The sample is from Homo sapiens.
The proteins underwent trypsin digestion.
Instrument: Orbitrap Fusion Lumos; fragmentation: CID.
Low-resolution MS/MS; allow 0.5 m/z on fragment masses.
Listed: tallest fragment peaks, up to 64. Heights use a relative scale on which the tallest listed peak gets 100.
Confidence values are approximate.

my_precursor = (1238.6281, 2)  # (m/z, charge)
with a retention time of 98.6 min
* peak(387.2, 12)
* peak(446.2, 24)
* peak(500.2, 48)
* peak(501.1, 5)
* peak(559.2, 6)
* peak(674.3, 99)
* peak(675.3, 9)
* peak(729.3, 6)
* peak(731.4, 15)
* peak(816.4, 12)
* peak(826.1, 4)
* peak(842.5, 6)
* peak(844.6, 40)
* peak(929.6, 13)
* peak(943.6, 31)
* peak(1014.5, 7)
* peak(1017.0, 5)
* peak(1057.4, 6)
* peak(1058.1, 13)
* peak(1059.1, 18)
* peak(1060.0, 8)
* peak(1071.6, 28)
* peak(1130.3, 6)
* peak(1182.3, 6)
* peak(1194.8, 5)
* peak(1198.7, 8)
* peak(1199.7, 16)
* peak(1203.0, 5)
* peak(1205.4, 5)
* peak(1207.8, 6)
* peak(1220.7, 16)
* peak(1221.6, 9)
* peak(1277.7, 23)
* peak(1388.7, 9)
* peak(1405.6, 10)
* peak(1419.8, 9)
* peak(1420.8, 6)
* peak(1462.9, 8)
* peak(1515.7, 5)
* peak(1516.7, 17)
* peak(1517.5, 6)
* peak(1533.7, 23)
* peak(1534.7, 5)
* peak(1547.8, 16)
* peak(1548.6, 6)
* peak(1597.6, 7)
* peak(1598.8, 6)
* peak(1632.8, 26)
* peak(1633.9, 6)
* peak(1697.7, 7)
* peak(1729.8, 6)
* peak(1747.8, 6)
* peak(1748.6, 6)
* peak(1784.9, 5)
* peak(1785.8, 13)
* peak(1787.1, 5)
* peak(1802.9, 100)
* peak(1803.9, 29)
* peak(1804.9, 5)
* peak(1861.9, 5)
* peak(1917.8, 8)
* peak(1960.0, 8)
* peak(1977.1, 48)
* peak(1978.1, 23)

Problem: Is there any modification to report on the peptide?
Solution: Yes, it bears a TMT 6/10/11-plex tag on the N-terminus.

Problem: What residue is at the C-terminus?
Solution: Arginine [R].

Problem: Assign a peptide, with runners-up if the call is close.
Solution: {"[+229.1629]-TDLDGLVQQGYQSLNDIPDR": 0.99}

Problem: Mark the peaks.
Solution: 387.2: y3 +PDR | 500.2: y4 +I | 729.3: y6 +ND | 842.5: y7 +L | 929.6: y8 +S | 1057.4: y9 +Q | 1220.7: y10 +Y | 1277.7: y11 +G | 1405.6: y12 +Q | 1533.7: y13 +Q | 1632.8: y14 +V | 1802.9: y16 +GL | 1917.8: y17 +D | 446.2: b2 +[+229.1629]-TD | 559.2: b3 +L | 674.3: b4 +D | 731.4: b5 +G | 844.6: b6 +L | 943.6: b7 +V | 1071.6: b8 +Q | 1199.7: b9 +Q | 1419.8: b11 +GY | 1547.8: b12 +Q | 1747.8: b14 +SL | 1861.9: b15 +N | 1977.1: b16 +D | 1388.7: y12-NH3 | 1515.7: y13-H2O | 1516.7: y13-NH3 | 1784.9: y16-H2O | 1785.8: y16-NH3 | 1729.8: b14-H2O | 1960.0: b16-NH3 | 816.4: a6 | 501.1: y4 iso1 | 675.3: b4 iso1 | 1221.6: y10 iso1 | 1420.8: b11 iso1 | 1517.5: y13-NH3 iso1 | 1534.7: y13 iso1 | 1548.6: b12 iso1 | 1633.9: y14 iso1 | 1748.6: b14 iso1 | 1803.9: y16 iso1 | 1978.1: b16 iso1